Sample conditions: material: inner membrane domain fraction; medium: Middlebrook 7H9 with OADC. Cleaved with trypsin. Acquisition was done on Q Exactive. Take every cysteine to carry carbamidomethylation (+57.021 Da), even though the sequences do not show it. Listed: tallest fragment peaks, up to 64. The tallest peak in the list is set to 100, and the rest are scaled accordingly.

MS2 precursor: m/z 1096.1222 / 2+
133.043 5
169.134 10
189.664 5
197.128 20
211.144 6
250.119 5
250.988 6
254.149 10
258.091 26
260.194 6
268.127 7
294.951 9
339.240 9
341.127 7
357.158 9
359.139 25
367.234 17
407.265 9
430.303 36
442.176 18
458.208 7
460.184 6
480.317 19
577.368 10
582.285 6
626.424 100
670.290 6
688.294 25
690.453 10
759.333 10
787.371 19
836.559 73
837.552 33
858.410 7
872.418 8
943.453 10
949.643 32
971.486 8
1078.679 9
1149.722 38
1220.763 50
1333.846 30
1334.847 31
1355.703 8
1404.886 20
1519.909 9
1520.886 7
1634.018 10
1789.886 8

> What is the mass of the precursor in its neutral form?
2190.230 Da, i.e. (m/z − 1.00728) × 2.

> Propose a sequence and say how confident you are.
VPCTTLDALAAELPLPVGLLK, high

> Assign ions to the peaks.
y2 260.194
y4 430.303
y6 626.424
y8 836.559
y9 949.643
y10 1078.679
y11 1149.722
y12 1220.763
y13 1333.846
y14 1404.886
y15 1519.909
b2 197.128
b3 357.158
b4 458.208
b7 787.371
b8 858.410
b9 971.486
b13 1355.703
a2 169.134
int LP 211.144
int PVG 254.149
int PC 258.091
int PCT-H2O 341.127
int PCT 359.139
int LPVG 367.234
int PLPV 407.265
int PCTT 460.184
int PVGLL 480.317
int PLPVGL 577.368
int PCTTLD 688.294
Imm-C(cam) 133.043
y8 isotope 837.552
y13 isotope 1334.847

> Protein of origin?
FkbM family methyltransferase (noeI_1, A0A655IAX2), residues 218 to 238 (shared; other genes: 5).